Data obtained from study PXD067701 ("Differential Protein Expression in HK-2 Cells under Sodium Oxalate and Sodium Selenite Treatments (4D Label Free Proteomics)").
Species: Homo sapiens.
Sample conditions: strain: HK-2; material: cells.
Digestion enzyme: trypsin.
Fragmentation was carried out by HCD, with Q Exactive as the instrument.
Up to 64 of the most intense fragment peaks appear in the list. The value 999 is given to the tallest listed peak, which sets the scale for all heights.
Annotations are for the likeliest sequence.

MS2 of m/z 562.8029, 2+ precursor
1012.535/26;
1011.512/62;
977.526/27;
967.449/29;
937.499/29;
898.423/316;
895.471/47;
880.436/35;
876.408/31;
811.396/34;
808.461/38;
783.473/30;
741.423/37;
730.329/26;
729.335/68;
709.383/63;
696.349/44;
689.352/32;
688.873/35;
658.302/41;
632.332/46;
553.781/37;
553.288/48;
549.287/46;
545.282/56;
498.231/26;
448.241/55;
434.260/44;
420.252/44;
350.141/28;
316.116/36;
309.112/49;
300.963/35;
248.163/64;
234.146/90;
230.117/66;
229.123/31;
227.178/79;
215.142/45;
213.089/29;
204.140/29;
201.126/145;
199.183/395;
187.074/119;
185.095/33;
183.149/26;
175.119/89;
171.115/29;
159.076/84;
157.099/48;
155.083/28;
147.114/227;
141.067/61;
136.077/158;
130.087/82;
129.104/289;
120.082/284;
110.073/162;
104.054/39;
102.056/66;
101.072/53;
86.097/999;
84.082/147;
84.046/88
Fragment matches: y1 = 147.11, y2 = 234.15, y4 = 420.25, y5 = 549.29, y6 = 696.35, y7 = 811.40, y8 = 898.42, y9 = 1011.51, b2 = 227.18, y1-H2O = 129.10, y1-NH3 = 130.09, a2 = 199.18, p-H2O^2 = 553.78, internal IS = 201.13, internal SDF = 350.14, imm. E-H2O = 84.05, imm. K-NH3 = 84.08, imm. L/I = 86.10, imm. E = 102.06, imm. F = 120.08
Rank 1: IISDFESVSK
Reliability: 99%
PTMs: none | Calculated mass: 1123.5761 Da | Error: +13.5 ppm | Backbone bonds with an ion: 8 of 9 | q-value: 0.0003 | Termini: one end was not made by the enzyme | Order not shown by the fragments: S7-V8